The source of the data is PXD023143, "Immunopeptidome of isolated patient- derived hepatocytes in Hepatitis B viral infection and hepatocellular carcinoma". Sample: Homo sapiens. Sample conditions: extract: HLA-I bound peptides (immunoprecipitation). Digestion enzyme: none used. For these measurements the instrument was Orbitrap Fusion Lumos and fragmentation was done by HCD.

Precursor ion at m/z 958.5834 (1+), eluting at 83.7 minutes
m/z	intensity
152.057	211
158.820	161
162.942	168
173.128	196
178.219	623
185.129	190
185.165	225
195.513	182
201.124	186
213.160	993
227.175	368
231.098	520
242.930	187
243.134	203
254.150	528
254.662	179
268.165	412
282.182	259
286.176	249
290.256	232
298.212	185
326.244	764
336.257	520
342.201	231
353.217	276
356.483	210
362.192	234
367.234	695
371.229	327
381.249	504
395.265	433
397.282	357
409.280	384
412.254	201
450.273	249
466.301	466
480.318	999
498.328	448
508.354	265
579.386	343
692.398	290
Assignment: VLLATVTEL (very strong, 99%)
Modified residues: none
Theoretical neutral mass: 957.5746 Da
Precursor mass error: +1.5 ppm
Share of listed intensity explained: 37%
Bond coverage: 5 of 8
Taxon: Homo sapiens
Measured neutral mass: 957.576 Da
Labelled peaks:
362.19	y3
213.16	b2
326.24	b3
397.28	b4
498.33	b5
243.13	y2-18
480.32	b5-18
579.39	b6-18
185.17	a2
268.17	int. LAT-18
286.18	int. LAT
298.21	int. LLA